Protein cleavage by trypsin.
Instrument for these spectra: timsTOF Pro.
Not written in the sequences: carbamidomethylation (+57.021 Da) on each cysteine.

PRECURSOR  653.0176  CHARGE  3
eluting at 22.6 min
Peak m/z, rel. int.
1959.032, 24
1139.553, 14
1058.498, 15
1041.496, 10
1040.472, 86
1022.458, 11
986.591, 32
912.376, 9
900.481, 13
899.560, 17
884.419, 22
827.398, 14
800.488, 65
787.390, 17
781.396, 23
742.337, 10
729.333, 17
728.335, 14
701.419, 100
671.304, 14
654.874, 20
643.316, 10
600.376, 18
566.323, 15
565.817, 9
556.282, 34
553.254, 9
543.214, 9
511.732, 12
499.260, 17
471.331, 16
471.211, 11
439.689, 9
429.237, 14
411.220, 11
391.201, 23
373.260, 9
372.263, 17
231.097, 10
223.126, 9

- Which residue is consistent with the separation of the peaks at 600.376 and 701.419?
  The peaks are 101.043 apart, matching threonine (T) with residue mass 101.048.

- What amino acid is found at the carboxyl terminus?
  It is lysine (K).

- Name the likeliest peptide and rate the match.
  1. KQGGQGN[Deamidated]GVGSSVVTEVKPK	confident

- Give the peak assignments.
  231.097 TE internal; 372.263 y3; 429.237 VVTE internal; 471.331 y4; 499.260 b5; 556.282 b6; 565.817 y11++; 600.376 y5; 643.316 a7; 671.304 b7; 701.419 y6; 728.335 b8; 800.488 y7; 827.398 b9; 884.419 b10; 899.560 y8; 986.591 y9; 1040.472 b12-H2O; 1058.498 b12; 1139.553 b13-H2O

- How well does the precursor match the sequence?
  Using the theoretical m/z of 653.0165, one obtains an error of +1.7 ppm.